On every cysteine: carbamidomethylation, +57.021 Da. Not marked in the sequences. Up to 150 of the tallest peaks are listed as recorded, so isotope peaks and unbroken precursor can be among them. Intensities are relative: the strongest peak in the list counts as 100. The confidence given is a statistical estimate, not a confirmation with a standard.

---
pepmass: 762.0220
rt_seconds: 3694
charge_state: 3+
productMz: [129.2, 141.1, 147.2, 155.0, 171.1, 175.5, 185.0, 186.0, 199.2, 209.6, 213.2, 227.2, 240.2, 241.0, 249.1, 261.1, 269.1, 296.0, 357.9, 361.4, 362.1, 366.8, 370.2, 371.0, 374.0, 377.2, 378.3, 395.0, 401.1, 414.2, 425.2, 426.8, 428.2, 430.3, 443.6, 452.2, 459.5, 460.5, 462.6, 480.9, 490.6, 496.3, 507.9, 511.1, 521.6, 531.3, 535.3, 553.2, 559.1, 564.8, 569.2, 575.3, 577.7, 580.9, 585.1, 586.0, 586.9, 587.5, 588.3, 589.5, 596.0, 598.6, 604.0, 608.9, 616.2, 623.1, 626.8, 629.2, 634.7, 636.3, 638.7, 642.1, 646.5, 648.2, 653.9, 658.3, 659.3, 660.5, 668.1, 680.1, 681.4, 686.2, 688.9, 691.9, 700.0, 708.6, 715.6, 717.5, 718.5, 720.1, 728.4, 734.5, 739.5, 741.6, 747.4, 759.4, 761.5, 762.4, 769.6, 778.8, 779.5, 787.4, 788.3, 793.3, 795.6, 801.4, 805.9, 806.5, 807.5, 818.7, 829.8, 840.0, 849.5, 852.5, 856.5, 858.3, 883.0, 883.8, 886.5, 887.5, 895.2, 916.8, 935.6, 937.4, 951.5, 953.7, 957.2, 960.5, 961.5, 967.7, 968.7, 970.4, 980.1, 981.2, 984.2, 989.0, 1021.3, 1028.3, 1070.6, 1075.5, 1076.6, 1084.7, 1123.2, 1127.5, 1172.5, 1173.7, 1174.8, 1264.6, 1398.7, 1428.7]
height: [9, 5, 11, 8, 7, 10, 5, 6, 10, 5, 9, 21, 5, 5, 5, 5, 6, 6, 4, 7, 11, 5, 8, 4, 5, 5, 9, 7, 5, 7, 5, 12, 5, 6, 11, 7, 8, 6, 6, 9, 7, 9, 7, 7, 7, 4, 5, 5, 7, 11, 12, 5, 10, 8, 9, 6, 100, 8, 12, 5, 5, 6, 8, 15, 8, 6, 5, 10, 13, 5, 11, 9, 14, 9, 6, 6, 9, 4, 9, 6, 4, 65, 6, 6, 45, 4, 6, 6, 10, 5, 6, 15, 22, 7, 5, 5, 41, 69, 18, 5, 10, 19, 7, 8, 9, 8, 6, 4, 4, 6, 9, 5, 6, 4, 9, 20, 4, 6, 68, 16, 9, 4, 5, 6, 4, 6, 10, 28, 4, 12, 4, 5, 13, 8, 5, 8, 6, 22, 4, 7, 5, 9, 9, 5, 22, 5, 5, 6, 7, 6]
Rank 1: IREDDASVPEPDGPFAYYSR
Probability: 0.99
Modified residues: none | Calculated mass: 2283.0444 Da | Precursor error: -0.1 ppm | Bonds covered: 10 of 19 | Measured neutral mass: 2283.044 Da | Residues whose order the peaks leave open: I1-D5, A6-S7, P9-E10, G13-P14, Y18-R20
Interpreted peaks: y3 425.2, y3(2+) 213.2, y4 588.3, y5 659.3, y6 806.5, y8 960.5, y8(2+) 480.9, y9 1075.5, y10 1172.5, y10(2+) 586.9, y12 1398.7, y12(2+) 700.0, b5 629.2, b7 787.4, b4-H2O 496.3, y5+i 660.5, b7+i 788.3, y8+i 961.5, y9+i 1076.6, y10+i 1173.7

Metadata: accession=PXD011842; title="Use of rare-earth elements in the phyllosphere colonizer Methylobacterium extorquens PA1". The sample is from Methylorubrum extorquens PA1. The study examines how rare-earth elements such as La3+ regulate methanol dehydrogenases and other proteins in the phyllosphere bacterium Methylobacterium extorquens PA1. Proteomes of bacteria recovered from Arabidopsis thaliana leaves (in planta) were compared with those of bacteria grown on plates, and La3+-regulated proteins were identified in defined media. Recorded for this sample: strain: PA1; material: bacterial cells. The peptides result from digestion with trypsin. Fragmentation by HCD; spectra measured on Orbitrap Fusion. The fragment scans are low resolution (about ±0.5 m/z).